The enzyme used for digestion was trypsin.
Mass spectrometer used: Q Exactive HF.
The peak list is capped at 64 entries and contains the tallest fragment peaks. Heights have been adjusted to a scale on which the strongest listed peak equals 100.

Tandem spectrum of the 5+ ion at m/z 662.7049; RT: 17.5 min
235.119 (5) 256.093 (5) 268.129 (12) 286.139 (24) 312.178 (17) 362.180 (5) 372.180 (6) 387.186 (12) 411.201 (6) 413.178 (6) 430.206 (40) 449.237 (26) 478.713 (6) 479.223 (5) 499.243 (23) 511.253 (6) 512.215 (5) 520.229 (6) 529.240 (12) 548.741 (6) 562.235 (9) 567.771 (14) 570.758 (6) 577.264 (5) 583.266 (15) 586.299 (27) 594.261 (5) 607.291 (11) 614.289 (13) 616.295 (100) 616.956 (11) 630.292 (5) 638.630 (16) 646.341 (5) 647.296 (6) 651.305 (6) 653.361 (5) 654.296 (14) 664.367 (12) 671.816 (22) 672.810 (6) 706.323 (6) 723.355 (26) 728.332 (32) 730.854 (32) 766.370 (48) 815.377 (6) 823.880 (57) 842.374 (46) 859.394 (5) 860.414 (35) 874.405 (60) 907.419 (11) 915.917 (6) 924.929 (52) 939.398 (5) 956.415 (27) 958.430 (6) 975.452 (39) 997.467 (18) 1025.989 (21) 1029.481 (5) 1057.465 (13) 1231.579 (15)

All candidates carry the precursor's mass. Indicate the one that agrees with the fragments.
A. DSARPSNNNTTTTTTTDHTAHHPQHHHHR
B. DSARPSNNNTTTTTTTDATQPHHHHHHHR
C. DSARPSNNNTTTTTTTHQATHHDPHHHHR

Final answer: B, DSARPSNNNTTTTTTTDATQPHHHHHHHR. Ion matches (b and y): 24 for A, 31 for B and 21 for C.

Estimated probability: 99%
Labelled peaks:
235.119: int(PH)
256.093: b3-H2O
312.178: y2
362.180: y5++
372.180: int(PHH)
411.201: y9+++
413.178: b4-NH3
430.206: b4
449.237: y3
478.713: b9++
499.243: y7++
511.253: y12+++
520.229: b10-H2O++
529.240: b10++
567.771: y8++
570.758: b11-H2O++
583.266: y14+++
586.299: y4
614.289: b6
616.295: y9++
616.956: y15+++
630.292: b12++
706.323: y5-NH3
723.355: y5
728.332: b7
730.854: y11++
766.370: y12++
815.377: y13-NH3++
823.880: y13++
842.374: b8
860.414: y6
874.405: y14++
915.917: y15-H2O++
924.929: y15++
939.398: b9-NH3
956.415: b9
975.452: y16++
997.467: y7
1025.989: y17++
1057.465: b10
1231.579: y9